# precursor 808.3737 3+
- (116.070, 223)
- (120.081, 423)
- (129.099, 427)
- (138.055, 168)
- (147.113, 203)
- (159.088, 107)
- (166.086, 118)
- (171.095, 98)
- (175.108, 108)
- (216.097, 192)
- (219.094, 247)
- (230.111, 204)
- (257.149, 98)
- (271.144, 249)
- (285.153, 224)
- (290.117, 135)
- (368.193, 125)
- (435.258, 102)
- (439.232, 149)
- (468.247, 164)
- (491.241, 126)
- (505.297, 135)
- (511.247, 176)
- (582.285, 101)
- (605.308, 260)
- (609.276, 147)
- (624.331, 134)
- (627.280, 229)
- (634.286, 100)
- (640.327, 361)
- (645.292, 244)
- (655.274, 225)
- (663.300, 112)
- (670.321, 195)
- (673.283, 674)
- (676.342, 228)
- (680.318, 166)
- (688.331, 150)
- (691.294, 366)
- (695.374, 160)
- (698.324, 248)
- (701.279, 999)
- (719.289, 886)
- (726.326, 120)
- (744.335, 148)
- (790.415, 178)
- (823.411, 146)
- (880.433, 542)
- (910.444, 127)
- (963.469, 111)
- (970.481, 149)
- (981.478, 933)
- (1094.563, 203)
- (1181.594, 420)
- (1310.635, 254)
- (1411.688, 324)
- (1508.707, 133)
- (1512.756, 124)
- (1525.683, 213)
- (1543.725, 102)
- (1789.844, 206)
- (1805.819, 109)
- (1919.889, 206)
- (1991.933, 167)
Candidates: {"GGVAM[Oxidation]AMYNTTESITGFAHSSFK": "50%", "GGVAMAM[Oxidation]YNTTESITGFAHSSFK": "50%"}
Precursor neutral mass: 2422.099 Da
Peak identities (first sequence):
- (116.070, 223) unknown
- (120.081, 423) imm F
- (129.099, 427) unknown
- (138.055, 168) unknown
- (147.113, 203) y1
- (159.088, 107) unknown
- (166.086, 118) unknown
- (171.095, 98) unknown
- (175.108, 108) unknown
- (216.097, 192) unknown
- (219.094, 247) unknown
- (230.111, 204) unknown
- (257.149, 98) unknown
- (271.144, 249) unknown
- (285.153, 224) b4
- (290.117, 135) int. AM[Oxidation]A
- (368.193, 125) b5-CH4SO
- (435.258, 102) unknown
- (439.232, 149) b6-CH4SO
- (468.247, 164) y4
- (491.241, 126) y9^2+
- (505.297, 135) unknown
- (511.247, 176) unknown
- (582.285, 101) unknown
- (605.308, 260) y5
- (609.276, 147) unknown
- (624.331, 134) unknown
- (627.280, 229) unknown
- (634.286, 100) unknown
- (640.327, 361) unknown
- (645.292, 244) unknown
- (655.274, 225) unknown
- (663.300, 112) unknown
- (670.321, 195) unknown
- (673.283, 674) unknown
- (676.342, 228) y6
- (680.318, 166) unknown
- (688.331, 150) unknown
- (691.294, 366) unknown
- (695.374, 160) unknown
- (698.324, 248) unknown
- (701.279, 999) unknown
- (719.289, 886) unknown
- (726.326, 120) unknown
- (744.335, 148) unknown
- (790.415, 178) unknown
- (823.411, 146) y7
- (880.433, 542) y8
- (910.444, 127) unknown
- (963.469, 111) y9-H2O
- (970.481, 149) unknown
- (981.478, 933) y9
- (1094.563, 203) y10
- (1181.594, 420) y11
- (1310.635, 254) y12
- (1411.688, 324) y13
- (1508.707, 133) unknown
- (1512.756, 124) y14
- (1525.683, 213) b15-H2O
- (1543.725, 102) unknown
- (1789.844, 206) y16
- (1805.819, 109) unknown
- (1919.889, 206) unknown
- (1991.933, 167) y18

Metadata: Proteolytic enzyme: trypsin.